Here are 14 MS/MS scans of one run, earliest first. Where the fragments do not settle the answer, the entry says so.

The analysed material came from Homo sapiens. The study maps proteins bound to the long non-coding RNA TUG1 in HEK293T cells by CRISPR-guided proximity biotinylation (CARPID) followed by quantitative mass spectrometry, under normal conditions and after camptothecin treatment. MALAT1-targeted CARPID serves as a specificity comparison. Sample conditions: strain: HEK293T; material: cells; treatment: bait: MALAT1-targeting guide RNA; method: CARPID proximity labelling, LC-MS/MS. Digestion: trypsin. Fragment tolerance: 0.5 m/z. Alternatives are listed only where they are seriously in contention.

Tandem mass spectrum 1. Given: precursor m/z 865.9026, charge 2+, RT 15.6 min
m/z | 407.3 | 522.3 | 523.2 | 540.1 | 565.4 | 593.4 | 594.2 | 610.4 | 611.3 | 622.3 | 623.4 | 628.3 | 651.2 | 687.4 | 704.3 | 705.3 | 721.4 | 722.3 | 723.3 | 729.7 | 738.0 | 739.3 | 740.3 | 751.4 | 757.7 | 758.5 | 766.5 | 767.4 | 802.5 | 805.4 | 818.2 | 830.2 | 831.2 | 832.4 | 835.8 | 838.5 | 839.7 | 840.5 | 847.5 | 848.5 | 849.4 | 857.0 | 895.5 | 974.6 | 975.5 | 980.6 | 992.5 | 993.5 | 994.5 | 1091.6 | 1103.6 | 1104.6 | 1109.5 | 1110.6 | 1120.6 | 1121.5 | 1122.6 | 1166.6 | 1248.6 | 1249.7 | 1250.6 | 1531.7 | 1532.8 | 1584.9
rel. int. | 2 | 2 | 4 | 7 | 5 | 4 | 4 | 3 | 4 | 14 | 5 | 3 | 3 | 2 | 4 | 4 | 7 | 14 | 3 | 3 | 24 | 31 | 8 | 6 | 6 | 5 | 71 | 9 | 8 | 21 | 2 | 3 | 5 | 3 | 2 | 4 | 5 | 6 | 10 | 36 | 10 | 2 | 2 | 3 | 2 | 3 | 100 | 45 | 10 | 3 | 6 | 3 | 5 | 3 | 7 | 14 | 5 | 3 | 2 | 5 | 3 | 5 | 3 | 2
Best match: AQGPQQ[Deamidated]QPGSEGPSYAK 35%; AQGPQ[Deamidated]QQPGSEGPSYAK 35%; AQGPQQQ[Deamidated]PGSEGPSYAK 30%
The fragments leave the site open.
Protein match: Mitochondrial import inner membrane translocase subunit TIM50 (TIMM50, Q3ZCQ8)
Measured neutral mass: 1729.791 Da
Annotated peaks (first sequence):
y10	992.5
y15++	766.5
y10 iso1	993.5
b7	739.3
y14++	738.0
y6	622.3
b7-NH3	722.3
b7 iso1	740.3
b7-H2O	721.4
y11	1120.6
y11-NH3	1103.6
y7	751.4
b11	1109.5
y12	1249.7
y6 iso1	623.4
y15	1531.7
y5	565.4
b6	611.3
b6-NH3	594.2
y8	838.5
b6-H2O	593.4
y15 iso1	1532.8
y11-NH3 iso1	1104.6
y10-H2O	974.6
b11-H2O	1091.6
b10	980.6
b7-NH3 iso1	723.3
y12 iso1	1250.6
b11 iso1	1110.6
b12	1166.6
y9	895.5
prec-H2O++	857.0

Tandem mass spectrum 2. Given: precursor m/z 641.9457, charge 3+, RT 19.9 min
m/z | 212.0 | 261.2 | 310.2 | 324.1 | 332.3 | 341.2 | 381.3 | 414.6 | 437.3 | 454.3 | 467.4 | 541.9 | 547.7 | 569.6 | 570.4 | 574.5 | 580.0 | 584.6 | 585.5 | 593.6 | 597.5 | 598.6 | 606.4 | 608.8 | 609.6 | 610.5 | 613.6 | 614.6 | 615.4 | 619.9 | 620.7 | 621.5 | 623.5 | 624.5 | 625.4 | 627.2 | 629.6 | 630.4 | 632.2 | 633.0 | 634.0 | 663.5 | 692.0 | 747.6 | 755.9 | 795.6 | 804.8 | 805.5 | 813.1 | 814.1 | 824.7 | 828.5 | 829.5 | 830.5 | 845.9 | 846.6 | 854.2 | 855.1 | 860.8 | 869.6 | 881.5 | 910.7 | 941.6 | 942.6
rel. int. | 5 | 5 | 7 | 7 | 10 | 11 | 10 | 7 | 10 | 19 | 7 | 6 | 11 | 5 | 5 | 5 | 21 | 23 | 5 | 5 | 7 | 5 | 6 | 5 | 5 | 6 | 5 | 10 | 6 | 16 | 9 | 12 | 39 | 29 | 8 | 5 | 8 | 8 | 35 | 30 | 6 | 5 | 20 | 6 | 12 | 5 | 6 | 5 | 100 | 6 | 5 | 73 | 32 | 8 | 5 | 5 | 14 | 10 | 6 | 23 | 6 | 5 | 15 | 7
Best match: DAINQGM[Dioxidation]DEELERDEK 35%; anything else 65%
Measured neutral mass: 1922.815 Da
Annotated peaks:
y13++	813.1
y14++	869.6
y14+++	580.0
y11++	692.0
y12++	755.9
y10++	663.5

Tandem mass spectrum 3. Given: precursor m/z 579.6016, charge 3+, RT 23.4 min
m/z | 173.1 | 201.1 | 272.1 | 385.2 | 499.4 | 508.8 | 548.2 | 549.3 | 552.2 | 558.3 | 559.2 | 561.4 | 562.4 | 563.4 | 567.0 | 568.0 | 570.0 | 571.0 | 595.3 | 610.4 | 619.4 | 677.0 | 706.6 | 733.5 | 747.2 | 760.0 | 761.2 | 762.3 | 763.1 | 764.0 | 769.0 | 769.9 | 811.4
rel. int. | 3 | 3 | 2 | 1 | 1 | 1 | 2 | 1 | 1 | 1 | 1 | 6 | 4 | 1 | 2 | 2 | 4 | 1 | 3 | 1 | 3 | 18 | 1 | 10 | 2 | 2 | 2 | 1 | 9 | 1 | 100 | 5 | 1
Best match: TVAIYSEQ[Deamidated]DTGQMHR 60%; TVAIYSEQDTGQ[Deamidated]MHR 30%
The fragments leave the site open.
Protein match: Pyruvate carboxylase, mitochondrial (PC, P11498)
Measured neutral mass: 1735.783 Da
Annotated peaks (first sequence):
y13++	769.0
y11++	677.0
y12++	733.5
a2	173.1
b2	201.1
y10++	595.3
b5	548.2
b3	272.1

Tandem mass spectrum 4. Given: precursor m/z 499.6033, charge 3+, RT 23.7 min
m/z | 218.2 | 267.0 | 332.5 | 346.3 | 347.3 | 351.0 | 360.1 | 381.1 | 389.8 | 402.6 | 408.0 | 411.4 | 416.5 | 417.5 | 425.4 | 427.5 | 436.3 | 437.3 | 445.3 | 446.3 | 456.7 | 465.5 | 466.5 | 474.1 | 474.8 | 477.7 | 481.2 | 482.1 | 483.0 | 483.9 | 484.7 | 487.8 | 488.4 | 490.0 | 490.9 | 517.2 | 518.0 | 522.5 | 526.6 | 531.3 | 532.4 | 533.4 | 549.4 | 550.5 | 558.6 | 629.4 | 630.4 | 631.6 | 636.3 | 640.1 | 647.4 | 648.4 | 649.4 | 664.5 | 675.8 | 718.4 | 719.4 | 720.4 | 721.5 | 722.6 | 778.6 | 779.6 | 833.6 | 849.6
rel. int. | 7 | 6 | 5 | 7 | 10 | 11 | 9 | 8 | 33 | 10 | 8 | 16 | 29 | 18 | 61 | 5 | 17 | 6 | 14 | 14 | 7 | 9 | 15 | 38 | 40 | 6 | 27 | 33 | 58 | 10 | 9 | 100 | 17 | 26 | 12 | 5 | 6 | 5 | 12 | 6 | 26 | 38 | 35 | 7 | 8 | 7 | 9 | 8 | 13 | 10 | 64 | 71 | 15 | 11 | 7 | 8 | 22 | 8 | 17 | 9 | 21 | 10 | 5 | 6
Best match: KPPLLN[Deamidated]NADSVQ[Deamidated]AK 85%; KPPLLNN[Deamidated]ADSVQ[Deamidated]AK 10%
The fragments leave the site open.
Monoisotopic mass: 1495.7882 Da
Protein match: Poly [ADP-ribose] polymerase 1 (PARP1, P09874)
Measured neutral mass: 1495.788 Da
Residues whose order the peaks leave open: K1-P2, P3-L4, A13-K14
Annotated peaks (first sequence):
y6	648.4
b8++	425.4
b9++	483.0
y9++	474.8
y5	533.4
b5	549.4
b7++	389.8
b8-H2O++	416.5
b5-NH3	532.4
y7	719.4
b7	778.6
b4	436.3
y6 iso1	649.4
y4	446.3
y12++	636.3
b10++	526.6
b6	664.5
b7 iso1	779.6
y3	347.3
y6-H2O	630.4
y7 iso1	720.4
y2	218.2
b5 iso1	550.5
b4 iso1	437.3
y10++	531.3
b8	849.6
y8	833.6

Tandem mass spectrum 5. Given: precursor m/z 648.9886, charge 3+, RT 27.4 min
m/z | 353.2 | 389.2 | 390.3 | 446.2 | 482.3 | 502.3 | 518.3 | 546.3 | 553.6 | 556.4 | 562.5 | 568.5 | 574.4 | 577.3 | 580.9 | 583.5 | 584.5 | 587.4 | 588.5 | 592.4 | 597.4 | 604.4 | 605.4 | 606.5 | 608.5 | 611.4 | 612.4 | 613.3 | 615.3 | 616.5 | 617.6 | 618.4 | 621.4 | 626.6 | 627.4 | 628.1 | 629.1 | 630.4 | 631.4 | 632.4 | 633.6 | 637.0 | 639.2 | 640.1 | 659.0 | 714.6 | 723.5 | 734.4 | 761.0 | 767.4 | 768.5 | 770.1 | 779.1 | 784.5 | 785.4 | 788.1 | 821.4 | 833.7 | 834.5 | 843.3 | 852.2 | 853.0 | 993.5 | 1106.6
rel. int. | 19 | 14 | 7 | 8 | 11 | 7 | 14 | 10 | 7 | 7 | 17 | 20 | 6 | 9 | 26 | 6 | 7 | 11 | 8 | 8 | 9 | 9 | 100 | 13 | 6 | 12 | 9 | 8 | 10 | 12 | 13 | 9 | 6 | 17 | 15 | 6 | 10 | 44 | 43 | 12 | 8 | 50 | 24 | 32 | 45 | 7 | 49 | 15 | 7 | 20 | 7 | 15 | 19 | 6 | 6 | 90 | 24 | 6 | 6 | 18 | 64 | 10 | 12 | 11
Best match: Q[Deamidated]LQEERPELSESELTR 70%; QLQ[Deamidated]EERPELSESELTR 20%
The fragments leave the site open.
Protein match: Nucleolar transcription factor 1 (UBTF, P17480)
Measured neutral mass: 1943.944 Da
Annotated peaks (first sequence):
y5	605.4
y13++	788.1
y14++	852.2
y12++	723.5
y11++	659.0
y10++	580.9
y7	821.4
b6-H2O	767.4
b3-H2O	353.2
b13++ or y13-H2O++	779.1
b13-H2O++	770.1
y6	734.4
y4	518.3
y3	389.2
b5-H2O	611.4
b8-H2O	993.5
b9-H2O	1106.6
b4-H2O	482.3
b10-H2O++	597.4
b6-H2O iso1	768.5
b6	785.4

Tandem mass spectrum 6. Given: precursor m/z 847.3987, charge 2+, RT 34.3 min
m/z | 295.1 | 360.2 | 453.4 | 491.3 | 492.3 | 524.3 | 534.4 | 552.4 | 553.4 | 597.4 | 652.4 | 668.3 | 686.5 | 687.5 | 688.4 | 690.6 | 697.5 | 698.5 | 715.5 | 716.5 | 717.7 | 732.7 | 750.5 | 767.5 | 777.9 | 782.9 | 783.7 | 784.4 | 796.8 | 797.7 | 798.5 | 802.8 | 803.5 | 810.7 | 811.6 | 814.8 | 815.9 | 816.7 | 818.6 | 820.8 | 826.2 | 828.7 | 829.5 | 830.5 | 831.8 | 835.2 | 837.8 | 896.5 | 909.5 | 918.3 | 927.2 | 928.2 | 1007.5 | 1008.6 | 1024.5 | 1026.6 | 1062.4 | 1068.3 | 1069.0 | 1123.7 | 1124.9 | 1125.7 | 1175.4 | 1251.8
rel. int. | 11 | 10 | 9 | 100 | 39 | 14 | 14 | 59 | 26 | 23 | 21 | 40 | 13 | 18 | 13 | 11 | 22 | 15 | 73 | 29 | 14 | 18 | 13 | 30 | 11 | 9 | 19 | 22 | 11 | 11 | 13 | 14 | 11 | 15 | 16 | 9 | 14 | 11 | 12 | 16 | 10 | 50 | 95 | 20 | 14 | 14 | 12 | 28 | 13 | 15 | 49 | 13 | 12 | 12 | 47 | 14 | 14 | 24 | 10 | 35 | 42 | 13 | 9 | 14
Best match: ELAQ[Deamidated]QVQQ[Deamidated]VADDYGK 75%; ELAQQ[Deamidated]VQQ[Deamidated]VADDYGK 20%
The fragments leave the site open.
Protein match: Probable ATP-dependent RNA helicase DDX17 (DDX17, Q92841)
Measured neutral mass: 1692.783 Da
Annotated peaks (first sequence):
y9	1024.5
y6	668.3
y10	1123.7
y7	767.5
y8	896.5
y5	597.4
b6-H2O	652.4
b9	1026.6
y11	1251.8
b8-H2O	909.5
b7	798.5
y9-NH3	1007.5

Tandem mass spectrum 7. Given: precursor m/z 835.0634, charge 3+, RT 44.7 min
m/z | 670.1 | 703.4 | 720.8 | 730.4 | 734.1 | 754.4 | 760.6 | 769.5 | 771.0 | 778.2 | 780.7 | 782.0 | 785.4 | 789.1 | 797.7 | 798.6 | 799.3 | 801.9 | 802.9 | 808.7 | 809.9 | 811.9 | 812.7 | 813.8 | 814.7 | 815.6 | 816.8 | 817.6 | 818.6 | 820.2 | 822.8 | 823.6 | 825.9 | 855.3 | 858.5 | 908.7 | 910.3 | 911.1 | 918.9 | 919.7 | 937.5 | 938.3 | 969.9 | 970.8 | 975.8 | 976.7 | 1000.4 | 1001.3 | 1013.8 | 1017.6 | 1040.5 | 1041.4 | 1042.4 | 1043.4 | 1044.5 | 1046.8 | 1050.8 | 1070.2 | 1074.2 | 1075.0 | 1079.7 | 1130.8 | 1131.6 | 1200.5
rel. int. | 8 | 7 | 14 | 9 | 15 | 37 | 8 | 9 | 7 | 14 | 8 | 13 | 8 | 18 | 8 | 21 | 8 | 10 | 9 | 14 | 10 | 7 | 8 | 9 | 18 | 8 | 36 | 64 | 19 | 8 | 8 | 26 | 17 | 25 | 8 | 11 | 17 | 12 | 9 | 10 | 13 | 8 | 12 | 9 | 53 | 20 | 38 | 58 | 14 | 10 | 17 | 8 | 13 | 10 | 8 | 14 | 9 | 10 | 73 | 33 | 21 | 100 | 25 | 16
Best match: NELM[Oxidation]YQLEQDHDLQAILQ[Deamidated]ER 80%; NELM[Oxidation]YQLEQDHDLQ[Deamidated]AILQER 10%
The fragments leave the site open.
Protein match: ATP-dependent RNA helicase A (DHX9, Q08211)
Measured neutral mass: 2502.168 Da
Annotated peaks (first sequence):
y18++	1130.8
y17++	1074.2
y16++	1000.4
y18+++	754.4
b13++	823.6
y13++	798.6
y12++	734.1
y15++	918.9
y6	730.4
y7	858.5
y11++	670.1

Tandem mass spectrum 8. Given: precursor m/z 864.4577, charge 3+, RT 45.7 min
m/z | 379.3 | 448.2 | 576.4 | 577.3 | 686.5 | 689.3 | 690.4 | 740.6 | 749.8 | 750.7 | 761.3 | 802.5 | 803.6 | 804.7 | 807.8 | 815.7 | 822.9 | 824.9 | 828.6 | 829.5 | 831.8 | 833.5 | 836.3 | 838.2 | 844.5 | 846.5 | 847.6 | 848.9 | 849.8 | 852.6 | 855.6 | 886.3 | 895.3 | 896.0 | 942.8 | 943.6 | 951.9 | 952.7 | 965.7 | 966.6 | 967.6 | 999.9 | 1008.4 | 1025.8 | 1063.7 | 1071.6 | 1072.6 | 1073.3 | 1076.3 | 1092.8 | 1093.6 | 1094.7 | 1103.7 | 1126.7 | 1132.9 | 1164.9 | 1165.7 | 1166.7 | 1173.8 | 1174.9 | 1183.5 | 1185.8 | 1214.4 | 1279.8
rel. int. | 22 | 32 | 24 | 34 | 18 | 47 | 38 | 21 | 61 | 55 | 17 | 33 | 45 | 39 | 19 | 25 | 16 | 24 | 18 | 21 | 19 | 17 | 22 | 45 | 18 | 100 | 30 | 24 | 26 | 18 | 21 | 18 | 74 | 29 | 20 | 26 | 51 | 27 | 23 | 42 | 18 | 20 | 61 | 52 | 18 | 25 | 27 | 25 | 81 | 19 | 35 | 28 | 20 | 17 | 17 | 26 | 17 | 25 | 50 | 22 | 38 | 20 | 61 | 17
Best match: IITITGTQDQIQN[Deamidated]AQYLLQN[Deamidated]SVK 25%; IITITGTQDQIQNAQ[Deamidated]YLLQN[Deamidated]SVK 20%; IITITGTQDQIQ[Deamidated]NAQYLLQN[Deamidated]SVK 20%; IITITGTQDQIQNAQYLLQ[Deamidated]N[Deamidated]SVK 10%; anything else 25%
The fragments leave the site open.
Measured neutral mass: 2590.351 Da
Annotated peaks (first sequence):
y19++	1076.3
b16++	895.3
b18++	1008.4
b14++	749.8
y18++	1025.8
b17++	951.9
b21++	1173.8
y6	689.3
y21++	1183.5
y9	1093.6
y7	802.5
y4	448.2
y9 iso1	1094.7
b19++	1072.6
b9	943.6
b10	1071.6
y14++	824.9
y5	576.4
y8	965.7
b8	828.6
b19-H2O++	1063.7
y11	1279.8
y20++	1132.9
y13++	761.3

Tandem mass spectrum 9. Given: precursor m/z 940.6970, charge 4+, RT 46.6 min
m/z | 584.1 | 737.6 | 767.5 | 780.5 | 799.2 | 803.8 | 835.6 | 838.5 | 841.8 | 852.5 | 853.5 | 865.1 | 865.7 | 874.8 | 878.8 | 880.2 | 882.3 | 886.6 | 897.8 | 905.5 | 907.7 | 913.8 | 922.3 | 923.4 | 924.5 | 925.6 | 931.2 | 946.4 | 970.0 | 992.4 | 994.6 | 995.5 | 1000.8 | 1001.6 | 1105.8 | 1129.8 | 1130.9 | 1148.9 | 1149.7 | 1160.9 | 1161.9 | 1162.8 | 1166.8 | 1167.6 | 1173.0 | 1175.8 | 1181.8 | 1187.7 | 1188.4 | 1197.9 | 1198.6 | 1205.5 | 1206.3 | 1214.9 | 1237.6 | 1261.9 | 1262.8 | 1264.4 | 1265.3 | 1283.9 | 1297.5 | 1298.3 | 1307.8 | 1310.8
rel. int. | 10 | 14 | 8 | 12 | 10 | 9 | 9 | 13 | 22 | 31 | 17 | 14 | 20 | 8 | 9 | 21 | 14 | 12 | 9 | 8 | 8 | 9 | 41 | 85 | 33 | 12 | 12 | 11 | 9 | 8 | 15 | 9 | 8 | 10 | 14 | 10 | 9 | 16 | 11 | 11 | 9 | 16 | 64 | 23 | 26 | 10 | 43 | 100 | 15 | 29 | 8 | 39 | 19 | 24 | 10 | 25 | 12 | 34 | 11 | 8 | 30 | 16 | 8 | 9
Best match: AQPLEDLASFQELSQTPGHTEELAN[Deamidated]GAADSFTSAPK with an M+1 precursor 80%; anything else 20%
Measured neutral mass: 3758.759 Da (M+1 peak)
Annotated peaks:
y9	923.4
y12	1166.8
b22++	1205.5
y9 iso1	924.5
y8	852.5
b24++	1297.5
b23++	1261.9
y12 iso1	1167.6
y8 iso1	853.5
y10	994.6
y7	737.6
b8	838.5
y12++	584.1
y13	1237.6
y10 iso1	995.5
b7	767.5
y9-H2O	905.5
b9-H2O	907.7

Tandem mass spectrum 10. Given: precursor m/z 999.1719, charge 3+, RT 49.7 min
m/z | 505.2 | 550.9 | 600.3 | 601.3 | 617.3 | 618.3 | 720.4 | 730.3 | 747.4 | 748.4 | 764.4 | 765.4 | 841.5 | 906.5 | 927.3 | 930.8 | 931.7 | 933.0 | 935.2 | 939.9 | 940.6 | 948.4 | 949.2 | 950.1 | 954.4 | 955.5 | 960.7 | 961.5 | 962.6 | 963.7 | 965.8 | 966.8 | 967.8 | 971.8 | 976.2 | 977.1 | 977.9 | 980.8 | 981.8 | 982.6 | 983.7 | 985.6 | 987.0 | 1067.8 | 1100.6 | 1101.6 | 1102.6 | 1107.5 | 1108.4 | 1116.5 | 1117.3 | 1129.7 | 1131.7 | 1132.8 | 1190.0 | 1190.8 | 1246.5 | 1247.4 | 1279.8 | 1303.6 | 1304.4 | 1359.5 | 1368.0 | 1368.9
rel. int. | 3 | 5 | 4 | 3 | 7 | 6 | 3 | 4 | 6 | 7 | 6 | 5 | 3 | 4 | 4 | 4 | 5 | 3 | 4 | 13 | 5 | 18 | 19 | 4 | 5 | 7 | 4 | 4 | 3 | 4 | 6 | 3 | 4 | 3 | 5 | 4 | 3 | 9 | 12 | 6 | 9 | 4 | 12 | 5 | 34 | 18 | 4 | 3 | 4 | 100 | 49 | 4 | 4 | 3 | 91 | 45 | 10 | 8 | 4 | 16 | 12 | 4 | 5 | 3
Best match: NFQN[Deamidated]IFPPSATLHLSNIPPSVSEEDLK 50%; NFQ[Deamidated]NIFPPSATLHLSNIPPSVSEEDLK 30%; N[Deamidated]FQNIFPPSATLHLSNIPPSVSEEDLK 15%
The fragments leave the site open.
Protein match: Polypyrimidine tract-binding protein 1 (PTBP1, P26599)
Measured neutral mass: 2994.494 Da
Annotated peaks (first sequence):
y21++	1116.5
y22++	1190.0
y10	1100.6
b17++	948.4
y10 iso1	1101.6
y24++ or a12	1303.6
y17++ or b17-H2O++	939.9
y23++ or b23++	1246.5
y14++	764.4
b6-H2O	747.4
y20++	1067.8
y9-H2O	985.6
b5-H2O	600.3
y8	906.5
y6	720.4
b4	505.2

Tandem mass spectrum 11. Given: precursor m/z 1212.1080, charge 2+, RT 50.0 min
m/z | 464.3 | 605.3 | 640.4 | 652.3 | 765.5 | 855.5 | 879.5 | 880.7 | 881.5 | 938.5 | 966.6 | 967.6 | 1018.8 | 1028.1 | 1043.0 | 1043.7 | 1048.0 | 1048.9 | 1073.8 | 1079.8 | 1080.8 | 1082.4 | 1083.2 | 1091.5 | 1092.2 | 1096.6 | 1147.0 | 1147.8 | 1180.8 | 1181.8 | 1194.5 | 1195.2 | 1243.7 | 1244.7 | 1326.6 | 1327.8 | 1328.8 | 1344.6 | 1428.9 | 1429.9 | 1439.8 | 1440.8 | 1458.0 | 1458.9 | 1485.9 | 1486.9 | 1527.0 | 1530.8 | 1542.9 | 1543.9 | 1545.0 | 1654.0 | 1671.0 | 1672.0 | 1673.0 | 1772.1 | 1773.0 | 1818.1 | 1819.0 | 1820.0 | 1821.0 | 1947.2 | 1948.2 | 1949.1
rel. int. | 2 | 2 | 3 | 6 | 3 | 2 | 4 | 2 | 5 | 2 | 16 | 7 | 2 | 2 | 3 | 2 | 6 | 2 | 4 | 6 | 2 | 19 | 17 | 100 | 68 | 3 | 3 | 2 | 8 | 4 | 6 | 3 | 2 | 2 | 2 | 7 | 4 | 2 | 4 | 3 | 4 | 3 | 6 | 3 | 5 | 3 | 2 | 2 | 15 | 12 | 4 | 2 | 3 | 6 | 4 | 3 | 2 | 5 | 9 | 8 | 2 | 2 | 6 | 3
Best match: LQPHEFQ[Deamidated]GGTFTISNLGMFGIK 95%
Monoisotopic mass: 2422.1991 Da
Protein match: Dihydrolipoyllysine-residue acetyltransferase component of pyruvate dehydrogenase complex, mitochondrial (DLAT, P10515)
Measured neutral mass: 2422.201 Da
Residues whose order the peaks leave open: L1-Q2, P3-H4, G17-M18, F19-K22
Annotated peaks:
y20++	1091.5
b20++ or y20-H2O++	1082.4
y9	966.6
y15	1542.9
y15 iso1	1543.9
y17	1819.0
y11	1180.8
y17 iso1	1820.0
y16	1672.0
y18	1948.2
y10	1079.8
y6	652.3
b7	881.5
y14	1485.9
y11 iso1	1181.8
y8	879.5
b13-H2O	1439.8
y13	1428.9
y16 iso1	1673.0
y18 iso1	1949.1
b10	1096.6
y14 iso1	1486.9
y13 iso1	1429.9
b16	1772.1
y7	765.5
b12	1344.6
b8	938.5
b16 iso1	1773.0
y16-H2O	1654.0
b11	1243.7
b5	605.3
y10 iso1	1080.8
y4	464.3
b12-H2O	1326.6

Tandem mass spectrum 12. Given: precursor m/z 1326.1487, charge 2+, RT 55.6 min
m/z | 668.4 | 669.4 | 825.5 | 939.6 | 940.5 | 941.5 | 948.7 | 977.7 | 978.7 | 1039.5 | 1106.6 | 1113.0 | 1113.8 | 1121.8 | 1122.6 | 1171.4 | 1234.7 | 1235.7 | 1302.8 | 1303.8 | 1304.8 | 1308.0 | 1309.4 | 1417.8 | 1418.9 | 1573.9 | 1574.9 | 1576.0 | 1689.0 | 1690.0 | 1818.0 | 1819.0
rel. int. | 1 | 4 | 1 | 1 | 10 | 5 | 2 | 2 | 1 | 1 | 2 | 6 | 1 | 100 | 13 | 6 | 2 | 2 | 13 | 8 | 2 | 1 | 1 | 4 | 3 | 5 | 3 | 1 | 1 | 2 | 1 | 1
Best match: FYVPPTQ[Deamidated]EDGVDPVEAFAQNVLSK 80%; anything else 20%
Measured neutral mass: 2650.283 Da
Annotated peaks:
y21++	1121.8
y12	1302.8
y12 iso1	1303.8
y22++	1171.4
y15	1573.9
y13	1417.8
y13 iso1	1418.9
y15 iso1	1574.9
b11	1234.7
y10	1106.6
b11 iso1	1235.7
y9	977.7
y9 iso1	978.7

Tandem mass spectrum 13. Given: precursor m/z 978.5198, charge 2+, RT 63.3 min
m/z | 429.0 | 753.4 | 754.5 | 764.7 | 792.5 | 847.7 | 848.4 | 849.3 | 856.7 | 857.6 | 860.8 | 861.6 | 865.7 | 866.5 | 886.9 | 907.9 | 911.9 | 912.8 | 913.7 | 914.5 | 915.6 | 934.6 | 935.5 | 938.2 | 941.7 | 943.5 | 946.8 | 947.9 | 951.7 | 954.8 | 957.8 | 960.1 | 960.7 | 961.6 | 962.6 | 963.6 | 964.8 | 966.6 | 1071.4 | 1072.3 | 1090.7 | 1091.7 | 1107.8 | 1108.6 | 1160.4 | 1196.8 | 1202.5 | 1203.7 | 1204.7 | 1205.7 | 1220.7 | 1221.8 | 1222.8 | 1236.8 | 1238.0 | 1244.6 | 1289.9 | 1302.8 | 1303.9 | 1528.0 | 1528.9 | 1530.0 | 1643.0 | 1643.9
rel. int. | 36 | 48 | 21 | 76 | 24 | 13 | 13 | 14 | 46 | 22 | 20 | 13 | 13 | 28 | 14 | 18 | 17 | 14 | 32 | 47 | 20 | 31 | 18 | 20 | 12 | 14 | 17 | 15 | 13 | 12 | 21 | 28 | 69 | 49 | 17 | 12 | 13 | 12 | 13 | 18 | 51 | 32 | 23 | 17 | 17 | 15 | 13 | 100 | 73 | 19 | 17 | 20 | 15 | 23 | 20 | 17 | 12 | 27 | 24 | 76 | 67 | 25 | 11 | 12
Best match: SPEDPQVLDNFLQ[Deamidated]VLIK 75%; SPEDPQVLDN[Deamidated]FLQVLIK 20%
The fragments leave the site open.
Protein match: [Pyruvate dehydrogenase (acetyl-transferring)] kinase isozyme 3, mitochondrial (PDK3, Q15120)
Measured neutral mass: 1955.025 Da
Annotated peaks (first sequence):
y10	1203.7
y13	1528.0
y13++	764.7
y10 iso1	1204.7
y13 iso1	1528.9
y9	1090.7
b7	753.4
b4	429.0
y9 iso1	1091.7
b8	866.5
y11	1302.8
y11 iso1	1303.9
b7 iso1	754.5
b8-NH3	849.3
b8-H2O	848.4
y7	861.6
y14 iso1	1643.9
y14	1643.0

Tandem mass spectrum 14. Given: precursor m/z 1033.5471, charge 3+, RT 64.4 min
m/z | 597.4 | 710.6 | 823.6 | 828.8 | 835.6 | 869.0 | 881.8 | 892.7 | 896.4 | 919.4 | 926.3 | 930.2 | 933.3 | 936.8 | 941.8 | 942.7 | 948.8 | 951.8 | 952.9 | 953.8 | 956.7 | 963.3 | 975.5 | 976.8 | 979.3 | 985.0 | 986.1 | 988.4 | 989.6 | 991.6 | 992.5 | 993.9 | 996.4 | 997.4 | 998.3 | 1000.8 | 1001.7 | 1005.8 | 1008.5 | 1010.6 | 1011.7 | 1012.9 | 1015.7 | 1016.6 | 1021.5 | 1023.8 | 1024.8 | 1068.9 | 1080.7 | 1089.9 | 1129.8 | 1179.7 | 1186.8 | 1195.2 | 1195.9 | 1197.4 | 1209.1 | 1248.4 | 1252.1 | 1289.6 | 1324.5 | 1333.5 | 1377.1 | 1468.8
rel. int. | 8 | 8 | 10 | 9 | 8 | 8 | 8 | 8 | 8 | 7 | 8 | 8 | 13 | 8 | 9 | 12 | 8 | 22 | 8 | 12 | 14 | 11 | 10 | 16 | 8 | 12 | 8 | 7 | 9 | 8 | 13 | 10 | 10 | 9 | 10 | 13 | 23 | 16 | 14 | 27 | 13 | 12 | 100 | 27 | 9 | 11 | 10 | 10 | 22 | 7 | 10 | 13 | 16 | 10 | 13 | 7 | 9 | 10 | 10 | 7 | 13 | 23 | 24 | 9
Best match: unidentified
Measured neutral mass: 3097.619 Da